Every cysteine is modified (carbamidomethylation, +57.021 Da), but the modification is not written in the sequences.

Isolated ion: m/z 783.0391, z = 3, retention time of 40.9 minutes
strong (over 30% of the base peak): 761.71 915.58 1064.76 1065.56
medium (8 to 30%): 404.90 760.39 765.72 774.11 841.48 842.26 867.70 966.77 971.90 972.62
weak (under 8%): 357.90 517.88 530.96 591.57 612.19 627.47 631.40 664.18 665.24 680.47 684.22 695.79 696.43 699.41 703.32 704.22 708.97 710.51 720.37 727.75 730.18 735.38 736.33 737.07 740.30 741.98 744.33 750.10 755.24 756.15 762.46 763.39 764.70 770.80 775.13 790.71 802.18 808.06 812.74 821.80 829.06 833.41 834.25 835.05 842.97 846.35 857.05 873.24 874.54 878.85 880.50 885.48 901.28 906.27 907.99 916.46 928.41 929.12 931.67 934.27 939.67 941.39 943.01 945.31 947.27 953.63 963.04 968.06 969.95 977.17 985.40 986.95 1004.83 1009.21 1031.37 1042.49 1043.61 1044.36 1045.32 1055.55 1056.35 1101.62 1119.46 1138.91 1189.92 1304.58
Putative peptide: AM(ox)WLFYEHPESDFFGAKQK (prob. 99%)
Formula: C111H151N25O30S
Monoisotopic mass: 2346.0779 Da
Precursor error: +7.5 ppm
Intensity explained: 32%
Organism: Trichococcus patagoniensis
Precursor neutral mass: 2346.095 Da
Order not shown by the fragments: A1-M2, E7-D12, F13-K19
What each peak is:
665.24 → b5+
760.39 → y13++
761.71 → b12++
842.26 → y14++
915.58 → y15++
971.90 → y16++
1064.76 → y17++

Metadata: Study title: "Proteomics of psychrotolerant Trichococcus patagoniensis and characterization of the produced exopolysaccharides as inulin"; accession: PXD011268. This one is from Trichococcus patagoniensis. Sample details: strain: DSM 18806T; material: cells; treatment: growth at 0 °C; extract: French press lysate, in-gel tryptic digest; fraction: gel slice b. Digest: trypsin. These are CID spectra acquired on LTQ Orbitrap. Fragment m/z values are accurate only to about 0.5.